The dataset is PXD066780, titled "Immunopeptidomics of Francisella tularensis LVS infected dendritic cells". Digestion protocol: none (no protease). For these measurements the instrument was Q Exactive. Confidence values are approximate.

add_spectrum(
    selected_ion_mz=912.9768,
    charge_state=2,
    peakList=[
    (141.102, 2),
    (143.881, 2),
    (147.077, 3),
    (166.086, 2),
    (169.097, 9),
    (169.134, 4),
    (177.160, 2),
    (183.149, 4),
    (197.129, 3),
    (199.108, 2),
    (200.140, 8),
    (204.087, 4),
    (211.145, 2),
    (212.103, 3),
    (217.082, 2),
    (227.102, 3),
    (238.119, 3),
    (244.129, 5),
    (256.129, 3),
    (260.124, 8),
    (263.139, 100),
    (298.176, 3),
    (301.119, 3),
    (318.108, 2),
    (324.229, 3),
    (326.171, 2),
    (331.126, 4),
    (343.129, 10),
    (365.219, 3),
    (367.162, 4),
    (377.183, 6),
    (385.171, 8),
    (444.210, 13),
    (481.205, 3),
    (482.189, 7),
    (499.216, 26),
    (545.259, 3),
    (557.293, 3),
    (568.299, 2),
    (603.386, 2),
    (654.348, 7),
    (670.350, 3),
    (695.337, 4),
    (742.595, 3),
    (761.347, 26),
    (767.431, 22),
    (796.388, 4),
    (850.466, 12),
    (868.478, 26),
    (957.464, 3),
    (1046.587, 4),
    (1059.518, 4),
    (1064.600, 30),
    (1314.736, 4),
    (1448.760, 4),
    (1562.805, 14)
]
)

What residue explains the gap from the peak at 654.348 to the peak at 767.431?
The spacing comes out at 113.083. That corresponds to leucine or isoleucine (L/I), residue mass 113.084.

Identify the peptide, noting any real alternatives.
AKEDPLLTPVPASENPF
Match confidence: 99%

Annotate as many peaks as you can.
- y2, 263.139
- b10, 1064.600
- y7, 761.347
- b8, 868.478
- int. PASEN, 499.216
- b7, 767.431
- b15, 1562.805
- b4, 444.210
- b8-H2O, 850.466
- int. PA, 169.097
- b2, 200.140
- int. PASE, 385.171
- b6, 654.348
- y3, 377.183
- int. PV-CO, 169.134
- int. SEN, 331.126
- int. PL-CO, 183.149
- b14, 1448.760
- b10-H2O, 1046.587
- y9, 957.464
- int. PV, 197.129
- int. NP, 212.103
- int. TPV, 298.176
- int. PAS-H2O, 238.119
- int. PAS, 256.129
- int. PVPA, 365.219
- int. PLL, 324.229
- int. PL, 211.145
- y1, 166.086
- int. TP, 199.108
- int. SE, 217.082
- int. DPL, 326.171
- int. PA-CO, 141.102